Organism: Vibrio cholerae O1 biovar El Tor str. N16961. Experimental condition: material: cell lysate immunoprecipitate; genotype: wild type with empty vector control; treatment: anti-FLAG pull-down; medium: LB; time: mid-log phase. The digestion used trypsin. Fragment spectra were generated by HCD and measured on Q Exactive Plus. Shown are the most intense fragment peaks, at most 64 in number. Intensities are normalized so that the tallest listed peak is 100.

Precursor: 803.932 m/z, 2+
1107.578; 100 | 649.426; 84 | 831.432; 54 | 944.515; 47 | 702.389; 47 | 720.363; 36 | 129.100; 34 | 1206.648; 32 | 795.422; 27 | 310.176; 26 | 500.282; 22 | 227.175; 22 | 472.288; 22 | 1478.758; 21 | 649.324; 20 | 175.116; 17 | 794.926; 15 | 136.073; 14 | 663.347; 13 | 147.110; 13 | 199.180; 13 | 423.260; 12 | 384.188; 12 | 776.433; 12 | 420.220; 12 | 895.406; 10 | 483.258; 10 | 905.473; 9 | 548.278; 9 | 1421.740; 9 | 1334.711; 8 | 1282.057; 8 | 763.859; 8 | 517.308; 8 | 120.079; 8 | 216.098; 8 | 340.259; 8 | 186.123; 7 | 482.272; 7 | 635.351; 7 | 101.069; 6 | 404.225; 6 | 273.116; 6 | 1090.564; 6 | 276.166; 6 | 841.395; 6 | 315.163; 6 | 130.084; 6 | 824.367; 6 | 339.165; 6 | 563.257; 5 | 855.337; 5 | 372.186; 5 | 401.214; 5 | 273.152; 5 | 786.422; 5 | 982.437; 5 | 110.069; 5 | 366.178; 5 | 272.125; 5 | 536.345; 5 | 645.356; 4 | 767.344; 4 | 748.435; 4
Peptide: KGSQVYIEGQLQTR (confidence 99%)
Mods: none
Molecular formula: C69H115N21O23
Monoisotopic mass: 1605.8475 Da
Explained intensity: 57%
Backbone bonds with an ion: 12 of 13
Protein match: Single-stranded DNA-binding protein (ssb, Q9KUW2)
Position in protein: 74-87
Organism: Vibrio cholerae
Order not shown by the fragments: G9-Q10
Fragment assignments: 175.116 = y1 | 276.166 = y2 | 404.225 = y3 | 517.308 = y4 | 702.389 = y6 | 831.432 = y7 | 944.515 = y8 | 1107.578 = y9 | 1206.648 = y10 | 1334.711 = y11 | 1421.740 = y12 | 1478.758 = y13 | 186.123 = b2 | 273.152 = b3 | 401.214 = b4 | 500.282 = b5 | 663.347 = b6 | 776.433 = b7 | 905.473 = b8 | 384.188 = b4-NH3 | 482.272 = b5-H2O | 483.258 = b5-NH3 | 472.288 = a5 | 635.351 = a6 | 748.435 = a7 | 794.926 = precursor-H2O 2+ | 795.422 = precursor-NH3 2+ | 216.098 = int(SQ) | 372.186 = int(GSQV) | 136.073 = immonium Y